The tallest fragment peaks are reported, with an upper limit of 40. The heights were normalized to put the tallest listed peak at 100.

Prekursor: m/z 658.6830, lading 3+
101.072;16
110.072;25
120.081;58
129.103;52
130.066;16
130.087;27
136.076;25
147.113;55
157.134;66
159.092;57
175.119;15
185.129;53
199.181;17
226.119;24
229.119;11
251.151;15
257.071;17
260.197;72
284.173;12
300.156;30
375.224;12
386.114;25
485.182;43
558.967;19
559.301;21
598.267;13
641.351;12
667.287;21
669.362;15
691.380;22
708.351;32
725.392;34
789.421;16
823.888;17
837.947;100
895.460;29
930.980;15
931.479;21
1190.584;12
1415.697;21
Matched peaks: y1 at 147.113; y2 at 260.197; y3 at 375.224; y5 at 669.362; y12 2+ at 725.392; y13 2+ at 789.421; y14 2+ at 837.947; y14 3+ at 558.967; y15 2+ at 895.460; y16 2+ at 930.980; b2 at 185.129; b3 at 300.156; y1-H2O at 129.103; y1-NH3 at 130.087; a2 at 157.134; internal-PQ at 226.119; internal-DL at 229.119; imm. Q at 101.072; imm. F at 120.081; y14 3+ M+1 at 559.301; y16 2+ M+1 at 931.479
First choice: LADPQAEDRPLVFFDLK (prob. 0.99)
Mass error: +0.7 ppm
Explained intensity: 64%
Backbone bonds with an ion: 9 of 16
Protein: Protein PML (PML, P29590)
Position in protein: 600-616
Protein's organism: Homo sapiens
Observed mass: 1973.027 Da

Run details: Sample from Homo sapiens. Recorded for this sample: material: bladder tissue; method: LC-MS/MS, Q Exactive HF. Fragmentation type: HCD.